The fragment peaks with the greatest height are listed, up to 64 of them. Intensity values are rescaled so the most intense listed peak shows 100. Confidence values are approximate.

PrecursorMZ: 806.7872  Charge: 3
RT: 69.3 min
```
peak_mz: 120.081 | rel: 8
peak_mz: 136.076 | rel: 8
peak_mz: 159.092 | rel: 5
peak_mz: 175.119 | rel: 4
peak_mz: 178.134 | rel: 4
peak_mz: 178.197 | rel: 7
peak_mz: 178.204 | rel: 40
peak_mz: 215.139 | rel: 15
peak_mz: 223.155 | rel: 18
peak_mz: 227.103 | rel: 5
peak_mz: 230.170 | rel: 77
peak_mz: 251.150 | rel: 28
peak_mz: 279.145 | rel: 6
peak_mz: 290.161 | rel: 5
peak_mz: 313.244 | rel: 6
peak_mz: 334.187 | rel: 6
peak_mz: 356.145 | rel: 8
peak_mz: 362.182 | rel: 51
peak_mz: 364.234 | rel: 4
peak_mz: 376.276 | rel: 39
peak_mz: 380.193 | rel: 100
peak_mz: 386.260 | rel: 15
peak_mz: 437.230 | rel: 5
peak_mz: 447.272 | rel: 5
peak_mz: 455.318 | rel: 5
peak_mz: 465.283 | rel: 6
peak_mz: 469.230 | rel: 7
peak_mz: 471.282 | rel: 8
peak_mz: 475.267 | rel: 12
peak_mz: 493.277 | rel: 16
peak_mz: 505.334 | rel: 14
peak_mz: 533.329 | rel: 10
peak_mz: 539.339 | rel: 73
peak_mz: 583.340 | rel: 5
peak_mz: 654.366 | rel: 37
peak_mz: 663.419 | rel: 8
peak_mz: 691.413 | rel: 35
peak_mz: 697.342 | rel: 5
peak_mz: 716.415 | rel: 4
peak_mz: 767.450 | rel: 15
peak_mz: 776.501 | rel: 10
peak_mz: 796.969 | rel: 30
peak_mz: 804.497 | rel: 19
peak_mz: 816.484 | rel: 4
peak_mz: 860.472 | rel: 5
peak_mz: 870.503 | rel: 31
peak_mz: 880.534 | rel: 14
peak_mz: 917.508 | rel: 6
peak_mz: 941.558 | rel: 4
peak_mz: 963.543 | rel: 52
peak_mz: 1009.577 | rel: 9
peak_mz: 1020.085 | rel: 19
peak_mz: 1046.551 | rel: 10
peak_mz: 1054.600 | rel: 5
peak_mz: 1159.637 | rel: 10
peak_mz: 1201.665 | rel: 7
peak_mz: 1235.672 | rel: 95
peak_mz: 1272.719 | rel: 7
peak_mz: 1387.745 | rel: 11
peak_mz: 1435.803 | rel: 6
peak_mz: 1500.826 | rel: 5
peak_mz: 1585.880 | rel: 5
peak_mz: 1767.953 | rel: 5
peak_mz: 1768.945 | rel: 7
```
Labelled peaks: y1 +K(tmt) 376.276, y2 +Y 539.339, y3 +D 654.366, y4 +I 767.450, y5 +L 880.534, y6 +E 1009.577, y8 +PE 1235.672, y9^2 +K(tmt) 796.969, y10^2 +F 870.503, y11^2 +W 963.543, y12^2 +L 1020.085, b3 +EIH 380.193, b4 +L 493.277, b3-H2O 362.182, b4-H2O 475.267, b7-H2O^2 583.340, a2 215.139, a4 465.283, int(IH-CO) 223.155, int(PE) 227.103, int(IH) 251.150, int(PEE) 356.145, int(IHL) 364.234, int(HLW) 437.230, int(K(tmt)P) 455.318, int(PEEL) 469.230, int(FK(tmt)) 505.334, int(WFK(tmt)) 691.413, int(PEELID) 697.342, int(LWFK(tmt)) 804.497, imm(F) 120.081, imm(Y) 136.076, imm(W) 159.092, tag ion 230.170
Suggested sequence: EIHLWFK(tmt)PEELIDYK(tmt) (0.99)
PTMs: a TMT 6/10/11-plex tag on K7 and a TMT 6/10/11-plex tag on K15 | Precursor mass error: -0.1 ppm | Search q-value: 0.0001 | Precursor neutral mass: 2417.340 Da | Order not fixed by the main ion series: E1-H3, P8-E9

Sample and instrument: Sampled organism(s): Mus musculus. Experimental condition: run type: fraction series; material: liver; genotype: Hlcs floxed; time: 24 h fasted; tmt mix: eGFP-injected control and iCre-injected Hlcs liver knockout; fraction: 6. Digestion: trypsin. Instrument used: Orbitrap Fusion Lumos. Fragmentation used: HCD.